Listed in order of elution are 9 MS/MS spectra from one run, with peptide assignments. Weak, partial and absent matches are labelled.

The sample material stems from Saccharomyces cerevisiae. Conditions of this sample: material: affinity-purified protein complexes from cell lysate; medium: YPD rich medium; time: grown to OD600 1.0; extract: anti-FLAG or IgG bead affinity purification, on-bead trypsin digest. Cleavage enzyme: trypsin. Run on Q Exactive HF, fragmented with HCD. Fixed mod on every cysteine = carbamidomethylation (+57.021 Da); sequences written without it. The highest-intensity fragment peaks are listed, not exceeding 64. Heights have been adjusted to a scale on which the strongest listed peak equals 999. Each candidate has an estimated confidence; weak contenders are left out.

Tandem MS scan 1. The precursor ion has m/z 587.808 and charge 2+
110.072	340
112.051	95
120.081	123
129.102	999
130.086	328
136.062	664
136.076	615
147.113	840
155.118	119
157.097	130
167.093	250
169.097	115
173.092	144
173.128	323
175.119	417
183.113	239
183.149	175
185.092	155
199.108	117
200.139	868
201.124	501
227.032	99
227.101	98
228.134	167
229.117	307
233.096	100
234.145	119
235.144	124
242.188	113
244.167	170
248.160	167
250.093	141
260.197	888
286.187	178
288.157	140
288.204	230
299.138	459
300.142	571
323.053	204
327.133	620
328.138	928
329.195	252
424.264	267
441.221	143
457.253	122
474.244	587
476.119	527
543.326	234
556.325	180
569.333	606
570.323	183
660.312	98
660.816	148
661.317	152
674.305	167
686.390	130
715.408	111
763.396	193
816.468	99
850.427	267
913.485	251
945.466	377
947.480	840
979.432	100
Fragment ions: 129.10 y1-H2O, 130.09 y1-NH3, 147.11 y1, 200.14 a2, 228.13 b2, 234.15 y2, 474.24 y9++, 763.40 y7, 850.43 y8, 947.48 y9
Rank 1: NLPSTNQVSSK
Confidence in the match: 99%
Mods: none
Chemical formula: C48H83N15O19
Explained intensity: 27%
Cleavages seen: 5 of 10
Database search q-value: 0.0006
Species: Saccharomyces cerevisiae

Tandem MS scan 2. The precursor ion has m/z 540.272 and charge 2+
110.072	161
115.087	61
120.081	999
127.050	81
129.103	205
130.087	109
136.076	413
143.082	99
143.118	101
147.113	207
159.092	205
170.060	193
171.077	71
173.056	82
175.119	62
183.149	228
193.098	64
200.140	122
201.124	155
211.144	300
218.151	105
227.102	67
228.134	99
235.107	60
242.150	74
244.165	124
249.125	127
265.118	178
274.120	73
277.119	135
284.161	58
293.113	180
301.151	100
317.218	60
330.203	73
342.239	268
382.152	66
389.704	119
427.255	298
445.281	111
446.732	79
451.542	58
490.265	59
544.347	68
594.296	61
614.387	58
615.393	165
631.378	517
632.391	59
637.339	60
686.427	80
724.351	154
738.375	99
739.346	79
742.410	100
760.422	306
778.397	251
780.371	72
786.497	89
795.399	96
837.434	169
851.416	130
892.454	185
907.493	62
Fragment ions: 120.08 immonium F, 129.10 y1-H2O, 130.09 y1-NH3, 147.11 y1, 173.06 b2, 200.14 y2-H2O, 201.12 y2-NH3, 218.15 y2, 301.15 int. SVN, 445.28 y4, 544.35 y5, 631.38 y6, 742.41 y7-H2O, 760.42 y7, 907.49 y8
Rank 1: GDFESVNLAK
Confidence in the match: 99%
Mods: none
Chemical formula: C47H74N12O17
Explained intensity: 35%
Cleavages seen: 7 of 9
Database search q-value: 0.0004
Species: Saccharomyces cerevisiae

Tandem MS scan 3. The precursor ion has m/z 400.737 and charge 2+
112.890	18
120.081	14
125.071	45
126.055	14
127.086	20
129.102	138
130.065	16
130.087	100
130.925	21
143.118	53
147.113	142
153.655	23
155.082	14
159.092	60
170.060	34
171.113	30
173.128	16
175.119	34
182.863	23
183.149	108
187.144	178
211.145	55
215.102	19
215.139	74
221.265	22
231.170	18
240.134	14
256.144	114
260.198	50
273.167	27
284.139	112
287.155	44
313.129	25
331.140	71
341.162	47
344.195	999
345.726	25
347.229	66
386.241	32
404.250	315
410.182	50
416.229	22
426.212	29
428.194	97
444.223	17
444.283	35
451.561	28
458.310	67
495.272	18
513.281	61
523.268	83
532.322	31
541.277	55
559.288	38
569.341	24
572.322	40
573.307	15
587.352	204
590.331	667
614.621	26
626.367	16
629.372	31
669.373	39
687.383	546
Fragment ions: 129.10 y1-H2O, 130.09 y1-NH3, 147.11 y1, 159.09 immonium W, 183.15 a2, 211.15 b2, 256.14 int. PW-CO, 260.20 y2, 284.14 int. PW, 287.16 y5-NH3++, 313.13 int. WGS-H2O, 331.14 int. WGS, 341.16 int. PWG, 344.20 y6++, 347.23 y3, 386.24 y4-H2O, 404.25 y4, 428.19 int. PWGS, 444.22 int. WGSL, 513.28 a5, 523.27 b5-H2O, 541.28 b5, 572.32 y5-H2O, 573.31 y5-NH3, 590.33 y5, 669.37 y6-H2O, 687.38 y6
Rank 1: LPWGSLK
Confidence in the match: 99%
Mods: none
Chemical formula: C39H61N9O9
Explained intensity: 75%
Cleavages seen: 6 of 6
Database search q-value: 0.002
Species: Saccharomyces cerevisiae

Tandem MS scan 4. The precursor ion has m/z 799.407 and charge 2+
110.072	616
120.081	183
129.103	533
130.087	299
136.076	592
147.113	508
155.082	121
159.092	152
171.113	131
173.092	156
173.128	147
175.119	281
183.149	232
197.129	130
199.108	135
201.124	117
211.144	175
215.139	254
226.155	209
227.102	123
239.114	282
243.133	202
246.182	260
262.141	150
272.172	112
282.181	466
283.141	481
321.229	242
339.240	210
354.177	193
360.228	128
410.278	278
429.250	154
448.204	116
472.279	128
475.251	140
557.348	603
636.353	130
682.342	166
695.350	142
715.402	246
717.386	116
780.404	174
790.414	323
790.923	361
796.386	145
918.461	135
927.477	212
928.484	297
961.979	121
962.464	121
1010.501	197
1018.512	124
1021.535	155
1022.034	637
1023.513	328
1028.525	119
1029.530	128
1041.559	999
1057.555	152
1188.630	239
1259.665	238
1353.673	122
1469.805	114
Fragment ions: 110.07 immonium H, 129.10 y1-H2O, 130.09 y1-NH3, 147.11 y1, 239.11 b2, 262.14 y2, 448.20 y4, 796.39 b7, 1018.51 y9
Rank 1: HTEVLSELLQADDK
Confidence in the match: 75%

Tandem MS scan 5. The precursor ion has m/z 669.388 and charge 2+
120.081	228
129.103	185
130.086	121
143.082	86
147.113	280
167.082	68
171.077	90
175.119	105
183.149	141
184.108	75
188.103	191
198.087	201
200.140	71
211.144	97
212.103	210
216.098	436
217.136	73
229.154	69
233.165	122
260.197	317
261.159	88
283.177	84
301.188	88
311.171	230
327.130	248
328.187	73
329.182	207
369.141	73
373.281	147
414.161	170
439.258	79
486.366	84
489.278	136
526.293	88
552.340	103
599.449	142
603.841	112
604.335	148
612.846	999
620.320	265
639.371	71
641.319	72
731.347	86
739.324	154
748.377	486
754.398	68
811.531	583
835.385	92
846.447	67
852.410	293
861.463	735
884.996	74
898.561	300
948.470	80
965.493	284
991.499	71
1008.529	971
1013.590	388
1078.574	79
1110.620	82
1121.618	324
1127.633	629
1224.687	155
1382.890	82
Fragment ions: 129.10 y1-H2O, 130.09 y1-NH3, 147.11 y1, 183.15 a2, 184.11 int. PN-CO, 211.14 b2, 212.10 int. PN, 260.20 y2, 327.13 int. PND, 373.28 y3, 414.16 int. PNDS, 439.26 int. PDLL, 486.37 y4, 552.34 int. PDLLI, 599.45 y5, 603.84 y11-H2O++, 604.34 y11-NH3++, 612.85 y11++, 739.32 b7, 811.53 y7, 835.39 b8-NH3, 852.41 b8, 898.56 y8, 948.47 b9-NH3, 965.49 b9, 1013.59 y9, 1078.57 b10, 1127.63 y10, 1224.69 y11
Rank 1: IPNDSPDLLILK
Confidence in the match: 99%
Mods: none
Chemical formula: C61H104N14O19
Explained intensity: 52%
Cleavages seen: 10 of 11
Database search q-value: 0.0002
Species: Saccharomyces cerevisiae

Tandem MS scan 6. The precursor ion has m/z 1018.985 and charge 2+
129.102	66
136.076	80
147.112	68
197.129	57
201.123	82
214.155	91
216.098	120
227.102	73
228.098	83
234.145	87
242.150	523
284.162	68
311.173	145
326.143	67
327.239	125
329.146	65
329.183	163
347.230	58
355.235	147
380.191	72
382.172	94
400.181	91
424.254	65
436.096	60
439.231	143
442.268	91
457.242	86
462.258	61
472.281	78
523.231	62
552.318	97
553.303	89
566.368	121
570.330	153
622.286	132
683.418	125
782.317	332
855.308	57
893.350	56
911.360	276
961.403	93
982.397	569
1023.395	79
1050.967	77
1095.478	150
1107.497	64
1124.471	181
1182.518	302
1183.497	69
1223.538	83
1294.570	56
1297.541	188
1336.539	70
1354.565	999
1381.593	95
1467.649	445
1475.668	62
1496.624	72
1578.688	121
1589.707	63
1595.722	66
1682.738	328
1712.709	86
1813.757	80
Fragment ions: 129.10 y1-H2O, 147.11 y1, 201.12 int. IS, 214.16 a3, 216.10 int. SQ, 234.15 y2, 242.15 b3, 311.17 int. ISQ-H2O, 327.24 a4, 329.18 int. ISQ, 347.23 y3, 355.24 b4, 424.25 b5-H2O, 436.10 int. CCD, 442.27 b5, 462.26 y4, 552.32 b6-H2O, 553.30 b6-NH3, 570.33 b6, 622.29 y5, 683.42 b7, 782.32 y6, 893.35 y7-H2O, 911.36 y7, 982.40 y8, 1095.48 y9, 1182.52 y10, 1297.54 y11, 1336.54 y12-H2O, 1354.57 y12, 1467.65 y13, 1578.69 y14-NH3, 1595.72 y14, 1682.74 y15
Rank 1: AGIISQLGDSIAECCDLSK
Confidence in the match: 99%
Mods: only the fixed ones
Chemical formula: C83H141N23O32S2
Explained intensity: 72%
Cleavages seen: 16 of 18
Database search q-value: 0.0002
Species: Saccharomyces cerevisiae

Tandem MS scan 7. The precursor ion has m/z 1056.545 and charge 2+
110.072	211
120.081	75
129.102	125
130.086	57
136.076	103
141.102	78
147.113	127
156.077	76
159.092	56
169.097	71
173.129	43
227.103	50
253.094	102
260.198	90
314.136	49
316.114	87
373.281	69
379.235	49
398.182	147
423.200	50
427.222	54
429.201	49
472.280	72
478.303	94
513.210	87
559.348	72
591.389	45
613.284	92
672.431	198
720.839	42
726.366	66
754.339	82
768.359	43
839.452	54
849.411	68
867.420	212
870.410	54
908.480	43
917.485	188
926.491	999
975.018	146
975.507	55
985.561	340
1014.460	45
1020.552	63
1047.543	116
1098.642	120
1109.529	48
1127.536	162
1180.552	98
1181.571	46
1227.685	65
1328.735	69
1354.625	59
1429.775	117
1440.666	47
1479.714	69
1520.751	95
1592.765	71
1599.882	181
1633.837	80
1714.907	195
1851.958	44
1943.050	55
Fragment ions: 110.07 immonium H, 129.10 y1-H2O, 130.09 y1-NH3, 136.08 immonium Y, 147.11 y1, 253.09 int. HN[Deamidated], 260.20 y2, 314.14 int. PTD, 373.28 y3, 398.18 b3, 423.20 int. HN[Deamidated]GL, 427.22 int. LPTD, 513.21 b4, 559.35 y5, 613.28 int. PTDLGE, 672.43 y6, 720.84 b13++, 870.41 b16++, 917.49 y17-H2O++, 926.49 y17++, 975.02 y18++, 985.56 y9, 1014.46 b9, 1047.54 precursor-H2O++, 1098.64 y10, 1109.53 b10-H2O, 1127.54 b10, 1227.69 y11, 1328.74 y12, 1429.78 y13, 1440.67 b13, 1592.77 b15-H2O, 1599.88 y15, 1714.91 y16, 1851.96 y17
Rank 1: YPHN[Deamidated]GLTTELPTDLGELLK
Confidence in the match: 99%
Mods: deamidation on N4
Chemical formula: C95H150N22O32
Explained intensity: 70%
Cleavages seen: 14 of 18
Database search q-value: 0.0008
Species: Saccharomyces cerevisiae

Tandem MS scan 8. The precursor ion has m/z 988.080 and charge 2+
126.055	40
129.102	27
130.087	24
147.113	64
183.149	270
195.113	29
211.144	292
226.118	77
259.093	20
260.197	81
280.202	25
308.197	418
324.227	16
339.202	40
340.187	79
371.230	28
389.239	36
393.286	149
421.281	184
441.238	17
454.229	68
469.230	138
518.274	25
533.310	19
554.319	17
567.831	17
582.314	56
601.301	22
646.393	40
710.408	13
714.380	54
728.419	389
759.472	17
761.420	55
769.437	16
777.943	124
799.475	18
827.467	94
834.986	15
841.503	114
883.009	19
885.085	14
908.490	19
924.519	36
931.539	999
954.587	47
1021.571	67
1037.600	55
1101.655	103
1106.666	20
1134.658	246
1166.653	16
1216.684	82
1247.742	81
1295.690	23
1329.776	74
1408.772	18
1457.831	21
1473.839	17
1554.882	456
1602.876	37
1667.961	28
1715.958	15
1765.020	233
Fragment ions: 129.10 y1-H2O, 130.09 y1-NH3, 147.11 y1, 183.15 a2, 195.11 int. PP, 211.14 b2, 226.12 int. PQ, 259.09 int. EE, 260.20 y2, 280.20 a3, 308.20 b3, 324.23 int. LLP, 339.20 int. LPQ, 340.19 int. PLE, 371.23 y3-H2O, 389.24 y3, 393.29 a4, 421.28 b4, 454.23 int. PQLD, 469.23 int. PLEE, 533.31 int. PPLPQ, 582.31 int. PLEEI, 601.30 int. PQLDF, 646.39 b6, 710.41 y6-H2O, 714.38 int. PQLDFL, 728.42 y6, 759.47 b7, 769.44 y13-NH3++, 777.94 y13++, 841.50 y7, 883.01 y15++, 931.54 y16++, 954.59 y8, 1021.57 b9, 1101.66 y9, 1106.67 a10, 1134.66 b10, 1216.68 y10, 1247.74 b11, 1329.78 y11, 1457.83 y12, 1554.88 y13, 1667.96 y14, 1715.96 b15, 1765.02 y15
Rank 1: IPPLPQLDFLLPLEEIK
Confidence in the match: 99%
Mods: none
Chemical formula: C96H155N19O25
Explained intensity: 91%
Cleavages seen: 14 of 16
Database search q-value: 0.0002
Species: Saccharomyces cerevisiae

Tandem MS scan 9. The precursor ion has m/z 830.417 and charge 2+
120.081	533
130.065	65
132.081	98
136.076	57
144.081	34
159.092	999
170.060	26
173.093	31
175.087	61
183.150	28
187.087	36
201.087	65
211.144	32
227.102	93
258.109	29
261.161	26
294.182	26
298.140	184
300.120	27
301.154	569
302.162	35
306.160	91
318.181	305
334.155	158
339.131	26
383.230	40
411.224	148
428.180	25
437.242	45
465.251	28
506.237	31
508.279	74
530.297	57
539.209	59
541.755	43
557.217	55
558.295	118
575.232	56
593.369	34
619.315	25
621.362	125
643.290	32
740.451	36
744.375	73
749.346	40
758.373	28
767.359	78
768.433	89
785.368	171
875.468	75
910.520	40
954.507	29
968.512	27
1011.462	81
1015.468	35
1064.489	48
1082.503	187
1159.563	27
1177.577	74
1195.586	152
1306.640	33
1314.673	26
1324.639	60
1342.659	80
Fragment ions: 120.08 immonium F, 159.09 immonium W, 173.09 a2, 183.15 int. PL-CO, 201.09 b2, 211.14 int. PL, 227.10 int. EP, 258.11 b3, 261.16 int. LF, 298.14 int. PEA, 306.16 int. FW-CO, 318.18 y2, 334.16 int. FW, 411.22 int. LPEA, 428.18 b5-H2O, 437.24 int. EPLP, 465.25 y3, 508.28 int. PLPEA, 557.22 b6-H2O, 558.30 int. PEALF, 575.23 b6, 621.36 int. PLPEAL, 744.38 int. PEALFW, 767.36 b8-H2O, 785.37 b8, 875.47 y7, 1011.46 b10, 1064.49 b11-H2O, 1082.50 b11, 1177.58 b12-H2O, 1195.59 b12, 1324.64 b13-H2O, 1342.66 b13
Rank 1: AEGSTEPLPEALFWL
Confidence in the match: 99%
Mods: none
Chemical formula: C78H114N16O24
Explained intensity: 71%
Cleavages seen: 8 of 14
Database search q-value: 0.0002
Species: Saccharomyces cerevisiae